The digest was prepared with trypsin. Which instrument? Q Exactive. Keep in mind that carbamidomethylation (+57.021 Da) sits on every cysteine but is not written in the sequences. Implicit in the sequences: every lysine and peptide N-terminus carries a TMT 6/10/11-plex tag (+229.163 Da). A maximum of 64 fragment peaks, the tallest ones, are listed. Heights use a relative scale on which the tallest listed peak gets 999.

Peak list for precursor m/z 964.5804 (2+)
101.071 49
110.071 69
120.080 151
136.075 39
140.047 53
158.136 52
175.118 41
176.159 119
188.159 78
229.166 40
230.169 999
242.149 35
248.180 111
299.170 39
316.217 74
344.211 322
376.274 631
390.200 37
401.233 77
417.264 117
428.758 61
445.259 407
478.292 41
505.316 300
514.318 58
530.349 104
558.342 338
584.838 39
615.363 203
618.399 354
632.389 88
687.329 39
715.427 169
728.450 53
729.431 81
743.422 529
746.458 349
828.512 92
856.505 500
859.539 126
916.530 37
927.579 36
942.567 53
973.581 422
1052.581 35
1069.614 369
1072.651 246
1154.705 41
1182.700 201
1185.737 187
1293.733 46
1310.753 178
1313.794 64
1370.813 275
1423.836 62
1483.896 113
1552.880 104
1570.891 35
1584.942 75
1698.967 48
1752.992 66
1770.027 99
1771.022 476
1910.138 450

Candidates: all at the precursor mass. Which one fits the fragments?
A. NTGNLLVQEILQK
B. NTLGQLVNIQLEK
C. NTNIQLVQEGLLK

Final answer: B, NTLGQLVNIQLEK.

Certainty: 99%
Labelled peaks: 101.071: imm. Q, 230.169: cleaved tag, 242.149: internal QL, 299.170: internal LGQ, 316.217: a1, 344.211: b1, 376.274: y1, 417.264: a2, 445.259: b2, 478.292: y6-H2O++, 505.316: y2, 530.349: a3, 558.342: b3, 615.363: b4, 618.399: y3, 715.427: a5, 728.450: y4-H2O, 729.431: y4-NH3, 743.422: b5, 746.458: y4, 828.512: a6, 856.505: b6, 859.539: y5, 973.581: y6, 1052.581: b8-NH3, 1069.614: b8, 1072.651: y7, 1154.705: a9, 1182.700: b9, 1185.737: y8, 1293.733: b10-NH3, 1310.753: b10, 1313.794: y9, 1370.813: y10, 1423.836: b11, 1483.896: y11, 1552.880: b12, 1584.942: y12